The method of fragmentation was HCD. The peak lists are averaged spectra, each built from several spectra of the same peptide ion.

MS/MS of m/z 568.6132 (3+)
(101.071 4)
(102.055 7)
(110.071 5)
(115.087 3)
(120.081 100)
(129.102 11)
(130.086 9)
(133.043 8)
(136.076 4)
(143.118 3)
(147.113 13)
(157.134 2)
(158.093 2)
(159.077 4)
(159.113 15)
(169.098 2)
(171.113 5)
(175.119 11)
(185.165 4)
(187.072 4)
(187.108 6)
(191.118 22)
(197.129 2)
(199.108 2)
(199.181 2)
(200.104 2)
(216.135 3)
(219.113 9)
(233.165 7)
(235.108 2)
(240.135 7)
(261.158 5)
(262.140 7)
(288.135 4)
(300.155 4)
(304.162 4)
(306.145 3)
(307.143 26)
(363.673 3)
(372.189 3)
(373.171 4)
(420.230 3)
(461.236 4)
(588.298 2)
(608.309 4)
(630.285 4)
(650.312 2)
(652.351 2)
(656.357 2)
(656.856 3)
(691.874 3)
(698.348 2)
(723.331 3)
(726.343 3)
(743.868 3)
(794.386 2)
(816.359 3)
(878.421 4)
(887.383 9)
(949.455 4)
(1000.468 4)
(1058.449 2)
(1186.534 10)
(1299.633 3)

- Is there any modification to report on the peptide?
  The answer is yes: a sodium ion in place of a proton on E7.

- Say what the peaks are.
  y_1 at 147.11, y_2 at 262.14, y_4 at 461.24, y_5 at 608.31, y_6 at 723.33, y_11 at 1186.53, y_12 at 1299.63, y_12^2 at 650.31, b_2 at 219.11, b_3 at 306.15, b_7 at 726.34, y_1-H2O at 129.10, y_1-NH3 at 130.09, y_3-H2O at 372.19, y_3-NH3 at 373.17, b_3-H2O at 288.14, a_2 at 191.12, a_7 at 698.35, internal LG-CO at 143.12, internal AS at 159.08, internal SV-CO at 159.11, internal SV-H2O at 169.10, internal LG at 171.11, internal AD at 187.07, internal SV at 187.11, internal AQ at 200.10, Imm-Q at 101.07, Imm-F at 120.08

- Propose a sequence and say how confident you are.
  FASVLGEIAADFAQDK + a sodium ion in place of a proton (+21.982 Da) (site open), probability 99%

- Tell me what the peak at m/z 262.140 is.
  What appears at m/z 262.140 is y_2, namely the last 2 residues (DK), charge 1+.

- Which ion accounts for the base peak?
  m/z 120.081 is identified as Imm-F, representing the immonium ion of phenylalanine.

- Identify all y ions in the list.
  y1, y2, y4, y5, y6, y11 and y12.

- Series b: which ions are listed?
  b2, b3 and b7.